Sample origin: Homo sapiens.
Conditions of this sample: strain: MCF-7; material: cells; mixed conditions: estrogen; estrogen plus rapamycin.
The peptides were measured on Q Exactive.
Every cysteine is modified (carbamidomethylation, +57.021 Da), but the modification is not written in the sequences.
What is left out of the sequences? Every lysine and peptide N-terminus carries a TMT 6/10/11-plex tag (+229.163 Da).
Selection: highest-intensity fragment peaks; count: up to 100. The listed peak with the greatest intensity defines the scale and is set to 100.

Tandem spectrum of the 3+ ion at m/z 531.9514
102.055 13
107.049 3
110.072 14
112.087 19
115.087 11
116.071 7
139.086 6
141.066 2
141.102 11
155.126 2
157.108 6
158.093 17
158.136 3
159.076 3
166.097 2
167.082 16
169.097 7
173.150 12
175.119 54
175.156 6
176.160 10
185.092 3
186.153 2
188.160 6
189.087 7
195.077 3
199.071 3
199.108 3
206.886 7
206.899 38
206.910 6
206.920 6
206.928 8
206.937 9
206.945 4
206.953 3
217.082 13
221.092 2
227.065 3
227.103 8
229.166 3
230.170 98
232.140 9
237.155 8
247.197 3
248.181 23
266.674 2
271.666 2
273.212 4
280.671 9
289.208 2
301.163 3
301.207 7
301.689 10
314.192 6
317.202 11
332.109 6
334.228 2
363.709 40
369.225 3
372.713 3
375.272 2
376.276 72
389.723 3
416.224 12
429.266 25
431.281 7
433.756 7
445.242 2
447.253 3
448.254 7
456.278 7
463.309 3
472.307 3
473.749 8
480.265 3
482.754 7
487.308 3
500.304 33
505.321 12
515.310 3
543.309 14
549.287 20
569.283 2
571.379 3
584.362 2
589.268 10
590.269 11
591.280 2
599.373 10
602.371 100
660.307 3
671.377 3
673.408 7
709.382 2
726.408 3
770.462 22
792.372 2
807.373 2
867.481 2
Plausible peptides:
1. SRSPS(ph)PAPEK - fairly high, 95%
PTMs: phosphorylation on S5
Molecular formula: C60[13C]8H115N16[15N]2O23P
Error: -0.3 ppm
Source protein: Serine/arginine repetitive matrix protein 1 (SRRM1, Q8IYB3)
Taxon: Homo sapiens
Neutral mass: 1592.832 Da
Residues whose order the peaks leave open: P4-S5
Peaks accounted for: 102.055 imm(E); 112.087 imm(R-17); 230.170 cleaved tag; 237.155 b2^2; 271.666 b3-18^2; 280.671 b3^2; 289.208 a1; 301.689 y3^2; 317.202 b1; 363.709 b5-98^2; 376.276 y1; 456.278 b2-17; 487.308 y2-18; 505.321 y2; 543.309 b3-17; 584.362 y3-18; 602.371 y3; 673.408 y4; 726.408 b5-98; 770.462 y5